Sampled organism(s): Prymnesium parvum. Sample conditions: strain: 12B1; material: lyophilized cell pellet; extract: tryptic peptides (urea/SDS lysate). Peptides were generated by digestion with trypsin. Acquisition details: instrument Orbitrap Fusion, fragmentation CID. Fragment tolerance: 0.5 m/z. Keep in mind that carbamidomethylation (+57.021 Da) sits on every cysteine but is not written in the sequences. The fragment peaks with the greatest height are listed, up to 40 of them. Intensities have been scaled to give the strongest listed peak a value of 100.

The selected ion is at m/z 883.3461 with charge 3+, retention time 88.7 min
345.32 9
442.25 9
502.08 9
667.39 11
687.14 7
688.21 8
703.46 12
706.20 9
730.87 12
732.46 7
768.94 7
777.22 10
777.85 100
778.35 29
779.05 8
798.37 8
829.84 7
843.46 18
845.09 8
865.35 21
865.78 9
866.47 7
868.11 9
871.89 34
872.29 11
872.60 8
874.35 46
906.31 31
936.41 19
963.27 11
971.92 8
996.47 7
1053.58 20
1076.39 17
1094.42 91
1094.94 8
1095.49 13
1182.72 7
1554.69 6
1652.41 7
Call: ASPM[Oxidation]GDMAEGMPDCEGPTMYDLEK, probability 80%; else ASPMGDM[Oxidation]AEGMPDCEGPTMYDLEK, probability 10%
Source protein: Uncharacterized protein (AB1Y20_000961, A0AB34KAM7)
Protein positions: 20-43
Assigned peaks under the best match: 667.39: y5; 996.47: y8; 1053.58: y9; 1182.72: y10; 1554.69: y13; 777.85: y13²⁺; 843.46: y14²⁺; 871.89: y15²⁺; 936.41: y16²⁺; 971.92: y17²⁺; 1094.94: y19²⁺; 706.20: b7; 777.22: b8; 906.31: b9; 963.27: b10; 1094.42: b11; 1652.41: b16; 768.94: y13-H2O²⁺; 442.25: b5-H2O; 688.21: b7-H2O; 1076.39: b11-H2O